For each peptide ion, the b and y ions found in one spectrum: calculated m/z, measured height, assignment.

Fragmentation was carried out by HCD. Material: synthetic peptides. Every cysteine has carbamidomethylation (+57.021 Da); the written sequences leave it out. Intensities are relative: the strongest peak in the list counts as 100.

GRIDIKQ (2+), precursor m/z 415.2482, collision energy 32
147.076 -> I=42 "y1";
214.130 -> I=5 "b2";
275.171 -> I=8 "y2";
327.214 -> I=2 "b3";
388.255 -> I=3 "y3";
442.241 -> I=100 "b4";
555.325 -> I=24 "b5";
683.420 -> I=41 "b6"

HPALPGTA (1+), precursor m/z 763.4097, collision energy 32
191.103 -> I=6 "y2";
235.119 -> I=97 "b2";
306.156 -> I=39 "b3";
345.177 -> I=100 "y4";
419.240 -> I=89 "b4";
458.261 -> I=36 "y5";
626.351 -> I=16 "y7";
674.362 -> I=6 "b7"

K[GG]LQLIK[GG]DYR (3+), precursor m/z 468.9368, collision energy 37
175.119 -> I=11 "y1";
338.182 -> I=100 "y2";
348.177 -> I=2 "y4^2";
356.229 -> I=8 "b2";
404.719 -> I=3 "y5^2";
453.209 -> I=31 "y3";
484.288 -> I=18 "b3";
597.372 -> I=11 "b4";
695.347 -> I=49 "y4";
710.456 -> I=2 "b5";
808.431 -> I=19 "y5";
921.515 -> I=14 "y6";
1049.574 -> I=6 "y7";
1162.658 -> I=3 "y8"